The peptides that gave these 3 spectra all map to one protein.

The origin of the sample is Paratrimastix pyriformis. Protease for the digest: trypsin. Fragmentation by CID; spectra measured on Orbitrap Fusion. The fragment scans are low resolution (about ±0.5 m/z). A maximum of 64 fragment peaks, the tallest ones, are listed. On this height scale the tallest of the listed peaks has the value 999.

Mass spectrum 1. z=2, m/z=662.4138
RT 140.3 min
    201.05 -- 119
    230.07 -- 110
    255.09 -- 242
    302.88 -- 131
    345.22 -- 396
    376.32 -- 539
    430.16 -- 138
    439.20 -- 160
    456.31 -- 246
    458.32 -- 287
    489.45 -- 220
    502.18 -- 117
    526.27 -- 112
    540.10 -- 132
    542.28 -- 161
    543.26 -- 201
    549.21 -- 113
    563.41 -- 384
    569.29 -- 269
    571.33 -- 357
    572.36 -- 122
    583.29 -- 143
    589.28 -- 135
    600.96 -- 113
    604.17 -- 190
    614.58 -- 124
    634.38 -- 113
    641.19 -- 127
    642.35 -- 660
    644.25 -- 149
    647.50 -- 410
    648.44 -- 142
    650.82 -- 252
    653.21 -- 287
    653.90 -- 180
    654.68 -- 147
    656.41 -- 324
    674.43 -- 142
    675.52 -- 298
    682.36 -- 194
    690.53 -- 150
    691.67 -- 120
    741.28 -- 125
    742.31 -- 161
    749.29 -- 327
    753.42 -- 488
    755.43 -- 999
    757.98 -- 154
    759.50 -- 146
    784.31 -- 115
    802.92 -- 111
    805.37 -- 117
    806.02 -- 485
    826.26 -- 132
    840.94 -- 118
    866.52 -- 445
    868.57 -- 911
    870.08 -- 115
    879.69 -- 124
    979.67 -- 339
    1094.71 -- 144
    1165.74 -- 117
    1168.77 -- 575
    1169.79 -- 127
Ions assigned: 255.09: y2-NH3, 345.22: b1, 439.20: y4-NH3, 456.31: y4, 458.32: b2, 543.26: a3, 569.29: y5, 571.33: b3, 572.36: b3 isotope, 642.35: b4, 682.36: y6, 753.42: y7, 755.43: b5, 866.52: y8, 868.57: b6, 979.67: y9
Proposed peptides:
1. (tmt)-DLLALLPSPR 99%

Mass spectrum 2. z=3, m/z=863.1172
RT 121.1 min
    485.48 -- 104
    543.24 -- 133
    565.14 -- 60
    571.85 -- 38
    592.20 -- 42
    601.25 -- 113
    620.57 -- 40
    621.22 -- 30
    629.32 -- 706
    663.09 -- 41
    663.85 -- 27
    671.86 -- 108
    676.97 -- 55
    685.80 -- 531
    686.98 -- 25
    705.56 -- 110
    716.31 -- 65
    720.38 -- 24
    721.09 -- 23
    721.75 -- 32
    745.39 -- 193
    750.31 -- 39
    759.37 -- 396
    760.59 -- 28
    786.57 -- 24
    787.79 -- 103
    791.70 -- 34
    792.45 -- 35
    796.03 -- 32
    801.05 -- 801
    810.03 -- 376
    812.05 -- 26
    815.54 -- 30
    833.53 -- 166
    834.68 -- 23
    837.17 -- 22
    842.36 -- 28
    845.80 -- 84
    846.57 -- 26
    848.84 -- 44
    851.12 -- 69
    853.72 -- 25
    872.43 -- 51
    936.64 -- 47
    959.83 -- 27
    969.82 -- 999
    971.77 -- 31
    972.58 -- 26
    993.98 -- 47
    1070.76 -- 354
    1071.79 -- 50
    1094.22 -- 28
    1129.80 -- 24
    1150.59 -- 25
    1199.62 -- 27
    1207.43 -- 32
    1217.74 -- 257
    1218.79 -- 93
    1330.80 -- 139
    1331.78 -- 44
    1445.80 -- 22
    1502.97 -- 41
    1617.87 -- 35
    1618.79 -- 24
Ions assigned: 485.48: y9++, 543.24: b7++, 571.85: b8++, 601.25: y5, 629.32: b9++, 685.80: b10++, 705.56: b4, 716.31: y6, 759.37: b11++, 833.53: b5, 834.68: b5 isotope, 872.43: y8, 936.64: b15++, 969.82: y9, 993.98: b16++, 1070.76: y10, 1071.79: y10 isotope, 1094.22: b18++, 1150.59: b19++, 1207.43: b20++, 1217.74: y11, 1218.79: y11 isotope, 1330.80: y12, 1331.78: y12 isotope, 1445.80: y13, 1502.97: y14, 1617.87: y15
Proposed peptides:
1. (tmt)-AYQLQHDGDLFTPGVDAELIR 99%

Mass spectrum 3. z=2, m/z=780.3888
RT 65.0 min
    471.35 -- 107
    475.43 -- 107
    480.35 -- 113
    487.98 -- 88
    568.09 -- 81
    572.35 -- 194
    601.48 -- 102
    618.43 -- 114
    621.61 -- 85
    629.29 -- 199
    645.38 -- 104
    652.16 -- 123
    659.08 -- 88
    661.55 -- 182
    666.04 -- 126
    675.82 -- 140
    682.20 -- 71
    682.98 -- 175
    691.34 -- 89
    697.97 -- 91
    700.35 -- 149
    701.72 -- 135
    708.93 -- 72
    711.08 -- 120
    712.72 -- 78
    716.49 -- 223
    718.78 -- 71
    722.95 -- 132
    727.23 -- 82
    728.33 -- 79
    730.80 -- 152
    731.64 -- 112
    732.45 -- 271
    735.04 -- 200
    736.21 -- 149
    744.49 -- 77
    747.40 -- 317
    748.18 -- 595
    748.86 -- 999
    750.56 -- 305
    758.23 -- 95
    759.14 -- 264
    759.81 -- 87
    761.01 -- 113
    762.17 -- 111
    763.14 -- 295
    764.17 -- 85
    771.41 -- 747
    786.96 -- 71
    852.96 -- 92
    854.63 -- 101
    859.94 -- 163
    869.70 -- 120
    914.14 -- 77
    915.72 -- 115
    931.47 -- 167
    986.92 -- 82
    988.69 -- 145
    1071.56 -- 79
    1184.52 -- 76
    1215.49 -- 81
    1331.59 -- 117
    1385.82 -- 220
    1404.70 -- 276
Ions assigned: 572.35: b3, 629.29: y5, 700.35: b4 or y6, 771.41: precursor-H2O++, 931.47: b6, 1215.49: y10
Proposed peptides:
1. (tmt)-DVQQC(cam)APEIDR 98%

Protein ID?
HECT E3 ubiquitin ligase (PAPYR_1323, A0ABQ8UTH5).